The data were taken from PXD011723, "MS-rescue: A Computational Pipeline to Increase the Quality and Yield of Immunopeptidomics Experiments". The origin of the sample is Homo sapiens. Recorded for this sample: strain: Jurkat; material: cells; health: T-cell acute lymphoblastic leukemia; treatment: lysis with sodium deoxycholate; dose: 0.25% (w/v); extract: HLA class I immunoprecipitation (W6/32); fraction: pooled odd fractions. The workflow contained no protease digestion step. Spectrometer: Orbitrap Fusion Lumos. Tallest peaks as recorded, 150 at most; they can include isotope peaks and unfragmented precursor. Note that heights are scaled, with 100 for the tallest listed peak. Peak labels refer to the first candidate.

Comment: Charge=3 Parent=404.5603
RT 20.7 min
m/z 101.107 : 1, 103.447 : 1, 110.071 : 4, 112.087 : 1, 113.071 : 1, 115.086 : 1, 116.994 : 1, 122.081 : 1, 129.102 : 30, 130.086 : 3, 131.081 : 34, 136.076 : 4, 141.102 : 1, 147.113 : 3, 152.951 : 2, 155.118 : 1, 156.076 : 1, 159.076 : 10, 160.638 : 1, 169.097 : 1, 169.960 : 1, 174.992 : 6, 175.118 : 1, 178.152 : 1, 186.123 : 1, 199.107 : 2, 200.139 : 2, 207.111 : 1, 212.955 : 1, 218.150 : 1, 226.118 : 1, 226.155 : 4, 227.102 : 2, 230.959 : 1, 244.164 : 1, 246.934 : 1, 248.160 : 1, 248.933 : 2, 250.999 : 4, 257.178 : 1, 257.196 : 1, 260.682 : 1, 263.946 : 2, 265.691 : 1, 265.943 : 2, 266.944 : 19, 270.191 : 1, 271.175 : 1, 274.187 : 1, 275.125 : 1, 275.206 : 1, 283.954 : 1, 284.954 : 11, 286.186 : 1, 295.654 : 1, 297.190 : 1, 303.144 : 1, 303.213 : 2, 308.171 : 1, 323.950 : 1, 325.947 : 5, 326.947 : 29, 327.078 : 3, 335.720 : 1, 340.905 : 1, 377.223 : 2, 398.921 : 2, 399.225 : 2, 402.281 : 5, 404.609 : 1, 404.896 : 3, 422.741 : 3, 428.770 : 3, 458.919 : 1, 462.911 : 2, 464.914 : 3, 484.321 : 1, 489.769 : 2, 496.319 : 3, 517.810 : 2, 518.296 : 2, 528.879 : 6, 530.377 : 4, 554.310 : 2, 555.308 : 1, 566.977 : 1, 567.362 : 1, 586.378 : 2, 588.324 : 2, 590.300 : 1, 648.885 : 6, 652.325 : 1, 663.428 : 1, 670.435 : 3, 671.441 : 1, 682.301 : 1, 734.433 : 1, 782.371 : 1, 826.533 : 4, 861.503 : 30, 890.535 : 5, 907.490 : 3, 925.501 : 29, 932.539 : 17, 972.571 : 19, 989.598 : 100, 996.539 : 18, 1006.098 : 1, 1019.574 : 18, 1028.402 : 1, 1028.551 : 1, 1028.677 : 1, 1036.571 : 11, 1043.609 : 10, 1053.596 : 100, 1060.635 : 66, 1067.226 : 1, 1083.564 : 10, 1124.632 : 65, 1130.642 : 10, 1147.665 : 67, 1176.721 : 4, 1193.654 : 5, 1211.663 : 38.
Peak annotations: 101.107 -> immonium K; 112.087 -> immonium R-NH3; 129.102 -> y1-H2O; 130.086 -> y1-NH3; 131.081 -> a2; 136.076 -> immonium Y; 147.113 -> y1; 159.076 -> b2; 257.178 -> y4-NH3 2+; 265.691 -> y4 2+; 286.186 -> y2-NH3; 303.213 -> y2; 402.281 -> y3; 530.377 -> y4; 554.310 -> y9-NH3 2+; 670.435 -> y6-CH4SO; 671.441 -> y6-CH4SO M+1; 682.301 -> b6; 734.433 -> y6; 826.533 -> y7-CH4SO; 890.535 -> y7; 989.598 -> y8-CH4SO; 1036.571 -> y8-NH3; 1053.596 -> y8; 1060.635 -> y9-CH4SO; 1124.632 -> y9; 1211.663 -> parent
Leading candidate: SAYRGM[Oxidation]KVRK
Reliability: high, 99%
Mods: oxidation on M6
Calculated monoisotopic mass: 1210.6605 Da
Precursor mass error: -1.1 ppm
Intensity explained: 54%
Bonds covered: 8 of 9
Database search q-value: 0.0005
Organism: Homo sapiens
Observed mass: 1210.659 Da
Order taken from the database: G5-M6